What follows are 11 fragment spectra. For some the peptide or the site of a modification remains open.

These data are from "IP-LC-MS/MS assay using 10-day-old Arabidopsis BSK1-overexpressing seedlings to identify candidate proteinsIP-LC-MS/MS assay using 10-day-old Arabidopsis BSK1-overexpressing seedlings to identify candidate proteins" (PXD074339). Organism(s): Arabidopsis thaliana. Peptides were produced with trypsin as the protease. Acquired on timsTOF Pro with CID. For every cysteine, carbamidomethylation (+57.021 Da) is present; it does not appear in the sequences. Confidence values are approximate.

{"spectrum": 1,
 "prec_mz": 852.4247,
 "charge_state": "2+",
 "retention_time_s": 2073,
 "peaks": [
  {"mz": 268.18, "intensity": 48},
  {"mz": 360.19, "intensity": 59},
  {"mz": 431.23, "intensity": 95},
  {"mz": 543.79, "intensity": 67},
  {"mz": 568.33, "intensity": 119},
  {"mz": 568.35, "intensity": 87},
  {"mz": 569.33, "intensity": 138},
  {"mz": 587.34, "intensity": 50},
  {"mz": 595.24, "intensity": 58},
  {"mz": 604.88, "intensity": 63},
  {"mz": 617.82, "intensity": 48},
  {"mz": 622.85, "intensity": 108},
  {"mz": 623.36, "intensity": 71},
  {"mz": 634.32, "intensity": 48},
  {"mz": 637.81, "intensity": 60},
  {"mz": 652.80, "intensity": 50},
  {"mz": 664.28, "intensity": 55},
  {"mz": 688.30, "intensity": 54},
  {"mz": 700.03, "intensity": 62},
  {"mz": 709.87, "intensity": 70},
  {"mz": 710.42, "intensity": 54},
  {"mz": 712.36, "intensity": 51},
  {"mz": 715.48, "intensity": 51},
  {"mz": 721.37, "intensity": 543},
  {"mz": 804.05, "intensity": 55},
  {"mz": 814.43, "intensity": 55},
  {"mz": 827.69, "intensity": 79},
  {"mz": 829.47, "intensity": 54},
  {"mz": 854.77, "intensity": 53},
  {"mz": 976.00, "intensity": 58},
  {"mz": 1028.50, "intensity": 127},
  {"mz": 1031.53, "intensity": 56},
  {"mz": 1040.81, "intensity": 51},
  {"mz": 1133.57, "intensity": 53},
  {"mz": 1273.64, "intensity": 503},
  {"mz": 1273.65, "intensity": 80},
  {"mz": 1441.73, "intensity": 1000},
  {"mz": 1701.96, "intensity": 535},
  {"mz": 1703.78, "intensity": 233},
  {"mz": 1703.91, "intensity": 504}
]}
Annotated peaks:
  360.19 b3+
  431.23 b4+
  568.33 y5+
  712.36 y14-H2O++
  721.37 y14++
  1273.64 y12+
  1441.73 y14+
Peptide candidates:
* VYPAPFTDSSAPPQAR (60%)
* other (40%)

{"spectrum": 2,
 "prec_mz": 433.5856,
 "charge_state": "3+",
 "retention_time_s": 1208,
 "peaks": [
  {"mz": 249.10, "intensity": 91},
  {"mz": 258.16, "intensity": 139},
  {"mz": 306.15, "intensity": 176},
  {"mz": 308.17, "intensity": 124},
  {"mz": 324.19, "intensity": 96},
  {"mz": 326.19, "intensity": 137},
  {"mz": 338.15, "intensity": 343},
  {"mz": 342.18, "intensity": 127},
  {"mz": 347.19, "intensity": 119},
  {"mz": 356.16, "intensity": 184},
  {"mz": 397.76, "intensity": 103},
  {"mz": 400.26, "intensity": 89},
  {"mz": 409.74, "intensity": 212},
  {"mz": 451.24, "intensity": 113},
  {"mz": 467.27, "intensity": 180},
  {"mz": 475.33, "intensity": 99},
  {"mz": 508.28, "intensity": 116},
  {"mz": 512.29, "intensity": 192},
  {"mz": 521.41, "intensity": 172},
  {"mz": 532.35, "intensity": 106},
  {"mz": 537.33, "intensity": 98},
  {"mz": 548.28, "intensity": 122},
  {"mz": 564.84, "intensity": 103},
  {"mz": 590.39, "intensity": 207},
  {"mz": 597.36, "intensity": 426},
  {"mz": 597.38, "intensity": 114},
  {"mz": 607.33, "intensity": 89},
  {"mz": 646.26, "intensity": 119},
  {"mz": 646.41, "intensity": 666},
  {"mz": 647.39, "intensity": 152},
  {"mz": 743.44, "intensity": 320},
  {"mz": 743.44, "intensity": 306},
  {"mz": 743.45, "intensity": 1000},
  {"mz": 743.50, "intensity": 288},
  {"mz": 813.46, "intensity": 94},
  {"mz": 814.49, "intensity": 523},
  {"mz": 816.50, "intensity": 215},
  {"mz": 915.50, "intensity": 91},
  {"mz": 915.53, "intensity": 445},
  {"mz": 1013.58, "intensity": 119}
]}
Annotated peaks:
  467.27 b5-H2O+
  475.33 y4+
  532.35 y5+
  743.44 y8+
  814.49 y9+
  915.53 y10+
Peptide candidates:
* AVNVTAPGGGSLKK (90%)
Intensity explained: 20%; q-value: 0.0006

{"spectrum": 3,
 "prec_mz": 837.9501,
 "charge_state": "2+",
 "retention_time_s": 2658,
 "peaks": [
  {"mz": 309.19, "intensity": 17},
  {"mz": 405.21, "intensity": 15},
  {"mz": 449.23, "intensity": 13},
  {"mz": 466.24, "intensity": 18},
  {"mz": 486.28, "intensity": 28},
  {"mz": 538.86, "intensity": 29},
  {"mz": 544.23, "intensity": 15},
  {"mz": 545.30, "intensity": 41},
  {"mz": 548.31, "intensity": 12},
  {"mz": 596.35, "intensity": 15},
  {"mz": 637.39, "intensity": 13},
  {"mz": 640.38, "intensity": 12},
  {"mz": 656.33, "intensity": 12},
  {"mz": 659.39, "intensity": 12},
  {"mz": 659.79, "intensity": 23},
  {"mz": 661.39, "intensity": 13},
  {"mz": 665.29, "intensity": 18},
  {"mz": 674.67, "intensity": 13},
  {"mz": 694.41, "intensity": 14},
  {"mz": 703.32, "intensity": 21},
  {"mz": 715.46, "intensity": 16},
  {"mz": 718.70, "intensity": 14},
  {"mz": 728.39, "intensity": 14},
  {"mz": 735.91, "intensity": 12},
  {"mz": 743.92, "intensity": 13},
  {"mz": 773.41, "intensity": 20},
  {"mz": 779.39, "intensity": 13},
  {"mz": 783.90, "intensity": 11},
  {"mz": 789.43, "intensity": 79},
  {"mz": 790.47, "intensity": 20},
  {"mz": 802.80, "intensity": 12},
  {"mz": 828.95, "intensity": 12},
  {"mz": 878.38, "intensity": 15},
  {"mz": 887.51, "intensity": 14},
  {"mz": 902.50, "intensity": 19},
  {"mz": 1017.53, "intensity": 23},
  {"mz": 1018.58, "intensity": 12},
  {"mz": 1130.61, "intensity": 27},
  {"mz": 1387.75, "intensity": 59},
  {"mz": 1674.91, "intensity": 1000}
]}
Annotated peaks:
  405.21 y3+
  545.30 b5+
  640.38 b6-H2O+
  743.92 y13++
  773.41 b7+
  828.95 prec-H2O++
  902.50 y8+
  1017.53 y9+
  1130.61 y10+
  1387.75 y12+
  1674.91 prec+
Peptide candidates:
* TSVKELDLEAALTER (90%)
Intensity explained: 70%; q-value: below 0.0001

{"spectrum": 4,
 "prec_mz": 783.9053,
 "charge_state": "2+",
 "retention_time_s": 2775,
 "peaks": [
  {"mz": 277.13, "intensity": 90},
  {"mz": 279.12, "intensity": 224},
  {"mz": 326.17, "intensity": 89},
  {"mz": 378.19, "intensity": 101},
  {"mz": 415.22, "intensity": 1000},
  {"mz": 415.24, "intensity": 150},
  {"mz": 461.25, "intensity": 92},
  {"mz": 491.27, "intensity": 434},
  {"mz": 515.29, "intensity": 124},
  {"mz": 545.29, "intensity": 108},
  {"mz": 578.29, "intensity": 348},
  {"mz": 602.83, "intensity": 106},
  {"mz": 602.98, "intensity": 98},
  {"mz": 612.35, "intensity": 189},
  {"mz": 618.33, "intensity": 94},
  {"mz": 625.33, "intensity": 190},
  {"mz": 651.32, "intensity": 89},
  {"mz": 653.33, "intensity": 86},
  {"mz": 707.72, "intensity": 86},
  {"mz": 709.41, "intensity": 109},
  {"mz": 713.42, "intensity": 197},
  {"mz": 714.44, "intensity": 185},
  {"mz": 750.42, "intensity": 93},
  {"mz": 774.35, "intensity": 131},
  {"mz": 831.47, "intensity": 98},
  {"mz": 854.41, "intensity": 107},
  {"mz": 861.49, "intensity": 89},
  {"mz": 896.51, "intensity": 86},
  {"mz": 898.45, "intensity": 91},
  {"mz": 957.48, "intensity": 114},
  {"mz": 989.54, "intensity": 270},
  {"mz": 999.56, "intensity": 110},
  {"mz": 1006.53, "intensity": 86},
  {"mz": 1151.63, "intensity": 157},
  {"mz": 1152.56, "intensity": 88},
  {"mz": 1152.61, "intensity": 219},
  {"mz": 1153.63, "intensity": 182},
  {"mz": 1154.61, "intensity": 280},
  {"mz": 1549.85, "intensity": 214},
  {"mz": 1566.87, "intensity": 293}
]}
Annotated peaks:
  326.17 int PVE
  415.22 y4+
  515.29 b5+
  578.29 y5+
  625.33 b11++
  713.42 b7+
  854.41 y7+
  989.54 b9+
  1152.61 b10+
Peptide candidates:
* LTGKDVVFEYPVEA (90%)
Intensity explained: 37%; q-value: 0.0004

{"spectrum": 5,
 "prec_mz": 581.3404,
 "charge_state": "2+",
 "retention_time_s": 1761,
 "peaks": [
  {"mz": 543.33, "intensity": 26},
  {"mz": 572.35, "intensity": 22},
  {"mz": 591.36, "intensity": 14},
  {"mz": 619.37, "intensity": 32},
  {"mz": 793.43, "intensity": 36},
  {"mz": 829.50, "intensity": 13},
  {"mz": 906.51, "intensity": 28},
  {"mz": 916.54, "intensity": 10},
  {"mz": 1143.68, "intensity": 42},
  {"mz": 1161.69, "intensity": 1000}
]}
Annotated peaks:
  543.33 y5+
  572.35 prec-H2O++
  619.37 b5+
  793.43 y7+
  829.50 b7+
  906.51 y8+
  916.54 b8+
  1161.69 prec+
Peptide candidates:
* VRISYPISAR (90%)
Intensity explained: 95%; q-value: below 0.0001; From protein: Non-specific lipid-transfer protein 5 (LTP5, Q9XFS7)

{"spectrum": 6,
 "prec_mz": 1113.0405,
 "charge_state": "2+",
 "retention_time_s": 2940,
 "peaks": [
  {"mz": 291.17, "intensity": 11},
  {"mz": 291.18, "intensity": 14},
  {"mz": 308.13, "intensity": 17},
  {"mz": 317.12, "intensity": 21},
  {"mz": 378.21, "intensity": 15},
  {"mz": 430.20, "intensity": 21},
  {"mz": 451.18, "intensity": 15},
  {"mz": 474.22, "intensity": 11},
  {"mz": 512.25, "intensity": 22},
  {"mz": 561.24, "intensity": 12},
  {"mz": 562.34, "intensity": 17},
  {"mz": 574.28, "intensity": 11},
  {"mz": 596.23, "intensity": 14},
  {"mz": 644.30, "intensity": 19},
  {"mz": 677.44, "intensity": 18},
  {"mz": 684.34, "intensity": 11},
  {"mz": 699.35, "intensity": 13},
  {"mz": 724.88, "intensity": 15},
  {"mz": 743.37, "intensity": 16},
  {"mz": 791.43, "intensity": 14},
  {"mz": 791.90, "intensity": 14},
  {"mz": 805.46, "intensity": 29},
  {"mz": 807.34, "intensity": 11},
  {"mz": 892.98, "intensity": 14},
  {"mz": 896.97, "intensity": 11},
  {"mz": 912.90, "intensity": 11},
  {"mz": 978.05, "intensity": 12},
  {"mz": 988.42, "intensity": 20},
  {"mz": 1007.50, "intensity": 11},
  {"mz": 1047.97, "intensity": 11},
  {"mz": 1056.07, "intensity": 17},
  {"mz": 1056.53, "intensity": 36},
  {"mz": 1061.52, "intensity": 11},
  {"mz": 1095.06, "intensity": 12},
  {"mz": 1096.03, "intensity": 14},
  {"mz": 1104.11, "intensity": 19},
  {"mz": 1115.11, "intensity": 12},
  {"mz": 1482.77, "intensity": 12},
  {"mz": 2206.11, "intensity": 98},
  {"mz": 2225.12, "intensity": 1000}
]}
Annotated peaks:
  291.17 y3+
  430.20 b4+
  743.37 b7+
  1482.77 y14+
Peptide candidates:
* DSNIVDVNSYAELKDAISSGK (60%)
* other (40%)

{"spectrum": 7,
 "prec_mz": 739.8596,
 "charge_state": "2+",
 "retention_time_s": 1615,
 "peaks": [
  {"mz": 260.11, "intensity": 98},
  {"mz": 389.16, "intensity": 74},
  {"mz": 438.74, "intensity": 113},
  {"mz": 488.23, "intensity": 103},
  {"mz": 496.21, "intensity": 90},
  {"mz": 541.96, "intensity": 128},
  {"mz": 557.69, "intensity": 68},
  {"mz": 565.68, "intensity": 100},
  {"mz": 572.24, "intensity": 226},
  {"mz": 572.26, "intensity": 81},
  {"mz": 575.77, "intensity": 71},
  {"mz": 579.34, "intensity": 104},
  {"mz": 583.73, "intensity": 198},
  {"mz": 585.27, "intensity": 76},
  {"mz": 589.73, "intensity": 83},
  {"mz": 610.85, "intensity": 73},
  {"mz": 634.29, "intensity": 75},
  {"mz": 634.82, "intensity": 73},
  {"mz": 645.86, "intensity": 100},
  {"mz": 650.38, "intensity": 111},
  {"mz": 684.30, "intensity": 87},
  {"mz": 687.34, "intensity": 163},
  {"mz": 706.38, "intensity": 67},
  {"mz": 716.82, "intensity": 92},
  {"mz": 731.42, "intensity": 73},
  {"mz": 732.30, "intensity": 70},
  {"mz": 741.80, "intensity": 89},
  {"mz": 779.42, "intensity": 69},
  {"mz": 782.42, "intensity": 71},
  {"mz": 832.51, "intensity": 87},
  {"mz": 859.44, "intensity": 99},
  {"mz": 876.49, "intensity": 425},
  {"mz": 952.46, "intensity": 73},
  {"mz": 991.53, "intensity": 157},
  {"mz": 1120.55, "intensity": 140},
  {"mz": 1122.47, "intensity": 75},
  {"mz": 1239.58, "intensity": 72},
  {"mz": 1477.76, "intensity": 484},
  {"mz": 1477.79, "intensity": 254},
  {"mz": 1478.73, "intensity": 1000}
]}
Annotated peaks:
  260.11 b3+
  438.74 y8++
  488.23 b5+
  579.34 y5+
  650.38 y6+
  779.42 y7+
  859.44 y8-NH3+
  876.49 y8+
  991.53 y9+
  1120.55 y10+
  1478.73 prec+
Peptide candidates:
* GMAVEDPEAPHGLR (90%)
Intensity explained: 42%; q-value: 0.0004

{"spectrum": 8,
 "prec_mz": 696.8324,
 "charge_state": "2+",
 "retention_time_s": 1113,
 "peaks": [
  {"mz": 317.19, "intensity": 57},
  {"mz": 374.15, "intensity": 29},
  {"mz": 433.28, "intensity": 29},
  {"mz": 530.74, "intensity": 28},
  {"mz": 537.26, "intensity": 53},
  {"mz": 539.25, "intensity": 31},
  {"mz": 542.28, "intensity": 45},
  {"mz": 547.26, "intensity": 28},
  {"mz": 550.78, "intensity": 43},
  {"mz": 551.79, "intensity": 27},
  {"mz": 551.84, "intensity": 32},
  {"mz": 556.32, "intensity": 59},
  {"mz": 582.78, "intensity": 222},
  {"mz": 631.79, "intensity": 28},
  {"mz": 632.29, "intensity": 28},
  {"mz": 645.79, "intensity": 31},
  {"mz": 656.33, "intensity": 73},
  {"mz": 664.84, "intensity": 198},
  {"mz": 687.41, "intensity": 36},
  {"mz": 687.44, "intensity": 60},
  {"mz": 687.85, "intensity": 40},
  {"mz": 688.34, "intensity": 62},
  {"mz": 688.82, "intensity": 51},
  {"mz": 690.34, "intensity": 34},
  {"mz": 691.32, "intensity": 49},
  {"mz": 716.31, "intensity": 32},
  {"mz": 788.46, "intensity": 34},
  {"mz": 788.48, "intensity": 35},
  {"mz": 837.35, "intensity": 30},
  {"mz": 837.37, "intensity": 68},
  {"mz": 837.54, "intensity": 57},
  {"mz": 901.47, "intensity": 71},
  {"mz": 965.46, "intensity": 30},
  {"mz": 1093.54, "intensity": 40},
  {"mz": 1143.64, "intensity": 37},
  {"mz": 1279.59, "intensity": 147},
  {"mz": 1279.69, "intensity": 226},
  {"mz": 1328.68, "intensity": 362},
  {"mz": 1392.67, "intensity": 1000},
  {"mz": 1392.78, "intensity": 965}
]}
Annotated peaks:
  547.26 y8++
  550.78 y9-CH4SO++
  556.32 b5+
  582.78 y9++
  631.79 y10-NH3++
  632.29 y10-NH3++ isotope
  664.84 prec-CH4SO++
  688.34 prec-NH3++
  690.34 y5+
  837.35 y6+
  901.47 y7-CH4SO+
  965.46 y7+
  1093.54 y8+
  1279.59 y10+
  1392.67 prec+
Peptide candidates:
* IDAQKM[Oxidation]EEWAR (90%)
Intensity explained: 45%; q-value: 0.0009; From protein: Protein THYLAKOID FORMATION 1, chloroplastic (THF1, Q9SKT0)

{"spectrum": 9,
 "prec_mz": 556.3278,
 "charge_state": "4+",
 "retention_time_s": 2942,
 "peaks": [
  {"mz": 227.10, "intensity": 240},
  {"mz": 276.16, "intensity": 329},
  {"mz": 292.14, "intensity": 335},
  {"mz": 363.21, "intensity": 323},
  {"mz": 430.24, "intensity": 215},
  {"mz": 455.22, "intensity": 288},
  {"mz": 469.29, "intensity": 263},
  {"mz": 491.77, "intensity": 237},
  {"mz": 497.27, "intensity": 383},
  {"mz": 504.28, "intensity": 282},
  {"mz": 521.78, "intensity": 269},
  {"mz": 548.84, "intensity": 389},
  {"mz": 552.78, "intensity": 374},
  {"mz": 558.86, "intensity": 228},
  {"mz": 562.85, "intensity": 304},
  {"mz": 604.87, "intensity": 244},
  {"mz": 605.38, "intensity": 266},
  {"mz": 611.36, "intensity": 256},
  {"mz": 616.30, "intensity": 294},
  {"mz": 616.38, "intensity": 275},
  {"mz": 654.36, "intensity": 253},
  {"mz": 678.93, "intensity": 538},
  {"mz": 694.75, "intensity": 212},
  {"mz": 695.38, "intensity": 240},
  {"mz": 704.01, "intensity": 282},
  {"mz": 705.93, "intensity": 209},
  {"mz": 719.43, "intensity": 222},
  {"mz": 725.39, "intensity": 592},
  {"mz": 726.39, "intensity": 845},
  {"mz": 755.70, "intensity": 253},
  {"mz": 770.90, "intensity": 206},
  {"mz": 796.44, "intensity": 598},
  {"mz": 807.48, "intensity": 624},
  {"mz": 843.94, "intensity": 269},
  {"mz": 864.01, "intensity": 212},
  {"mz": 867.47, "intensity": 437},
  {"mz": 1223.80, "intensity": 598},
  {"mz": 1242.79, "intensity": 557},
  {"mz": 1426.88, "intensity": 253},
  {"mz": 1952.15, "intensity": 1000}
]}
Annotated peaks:
  725.39 b7+
  867.47 b9+
  1426.88 y12+
  1952.15 y17+
Peptide candidates:
* AAKPEIDAAIEQLNKLKLEK (90%)
Intensity explained: 16%; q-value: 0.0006

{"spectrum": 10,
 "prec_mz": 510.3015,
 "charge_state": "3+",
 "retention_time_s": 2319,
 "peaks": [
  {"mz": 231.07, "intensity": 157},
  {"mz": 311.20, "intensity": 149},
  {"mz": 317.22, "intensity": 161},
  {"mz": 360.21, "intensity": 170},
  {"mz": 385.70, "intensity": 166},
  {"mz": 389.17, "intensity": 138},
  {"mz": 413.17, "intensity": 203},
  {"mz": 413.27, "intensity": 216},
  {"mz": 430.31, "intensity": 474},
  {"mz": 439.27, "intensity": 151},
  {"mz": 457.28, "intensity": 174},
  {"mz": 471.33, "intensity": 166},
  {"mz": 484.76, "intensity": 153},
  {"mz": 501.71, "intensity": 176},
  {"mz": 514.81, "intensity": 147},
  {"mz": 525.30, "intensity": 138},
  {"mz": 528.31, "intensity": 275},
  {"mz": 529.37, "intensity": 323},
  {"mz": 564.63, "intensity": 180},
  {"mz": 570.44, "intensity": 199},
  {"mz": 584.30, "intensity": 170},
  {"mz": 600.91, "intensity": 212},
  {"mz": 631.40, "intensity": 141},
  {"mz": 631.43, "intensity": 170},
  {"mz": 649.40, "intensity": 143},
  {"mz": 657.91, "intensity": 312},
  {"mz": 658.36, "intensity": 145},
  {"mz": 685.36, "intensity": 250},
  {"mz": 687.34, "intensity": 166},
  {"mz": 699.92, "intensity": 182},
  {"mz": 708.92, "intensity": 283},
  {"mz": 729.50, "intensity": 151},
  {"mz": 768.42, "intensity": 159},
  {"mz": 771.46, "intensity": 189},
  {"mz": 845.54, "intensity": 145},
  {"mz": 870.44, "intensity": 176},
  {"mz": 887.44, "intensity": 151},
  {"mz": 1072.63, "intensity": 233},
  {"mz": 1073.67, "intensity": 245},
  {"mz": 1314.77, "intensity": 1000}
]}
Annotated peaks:
  317.22 y3+
  413.27 y4-NH3+
  430.31 y4+
  439.27 b5-H2O+
  457.28 b5+
  528.31 y10-NH3++
  529.37 y5+
  729.50 y7+
  1072.63 y10+
  1314.77 y13+
Peptide candidates:
* LTGGKLDDVTVIVAK (90%)
Intensity explained: 37%; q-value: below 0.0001

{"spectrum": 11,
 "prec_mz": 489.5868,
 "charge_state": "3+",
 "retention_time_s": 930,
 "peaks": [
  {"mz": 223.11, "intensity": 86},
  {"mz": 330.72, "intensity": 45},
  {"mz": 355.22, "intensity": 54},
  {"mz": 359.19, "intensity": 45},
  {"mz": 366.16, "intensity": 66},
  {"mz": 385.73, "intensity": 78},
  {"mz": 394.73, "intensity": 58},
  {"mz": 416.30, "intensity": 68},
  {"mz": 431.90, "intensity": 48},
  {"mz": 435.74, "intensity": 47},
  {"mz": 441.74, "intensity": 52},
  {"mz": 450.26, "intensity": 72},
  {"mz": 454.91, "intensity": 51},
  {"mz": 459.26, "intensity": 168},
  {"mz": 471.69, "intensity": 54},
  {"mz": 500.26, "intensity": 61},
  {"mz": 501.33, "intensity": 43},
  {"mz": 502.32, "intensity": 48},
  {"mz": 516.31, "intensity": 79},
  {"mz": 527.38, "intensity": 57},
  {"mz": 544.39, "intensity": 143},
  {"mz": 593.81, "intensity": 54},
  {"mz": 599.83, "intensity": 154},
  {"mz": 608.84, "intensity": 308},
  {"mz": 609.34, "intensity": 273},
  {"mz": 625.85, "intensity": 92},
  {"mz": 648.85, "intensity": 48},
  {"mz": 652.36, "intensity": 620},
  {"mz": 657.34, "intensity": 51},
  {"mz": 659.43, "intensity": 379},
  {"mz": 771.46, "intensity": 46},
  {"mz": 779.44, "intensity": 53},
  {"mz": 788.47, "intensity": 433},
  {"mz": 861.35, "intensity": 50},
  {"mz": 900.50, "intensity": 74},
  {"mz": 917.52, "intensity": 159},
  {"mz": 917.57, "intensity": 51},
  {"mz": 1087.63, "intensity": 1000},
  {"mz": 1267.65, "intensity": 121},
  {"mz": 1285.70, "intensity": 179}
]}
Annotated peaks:
  223.11 a2+
  385.73 y6-H2O++
  394.73 y6++
  416.30 y3+
  450.26 y7-H2O++
  459.26 y7++
  527.38 y4-NH3+
  544.39 y4+
  599.83 y10-H2O++
  608.84 y10++
  652.36 y11++
  659.43 y5+
  771.46 y6-NH3+
  788.47 y6+
  900.50 y7-NH3+
  917.52 y7+
  1087.63 y9+
  1285.70 y11-H2O+
Peptide candidates:
* YSEGLEEDKKIR (99%)
Intensity explained: 73%; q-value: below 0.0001; From protein: Small ribosomal subunit protein uS3c (rps3, P56798)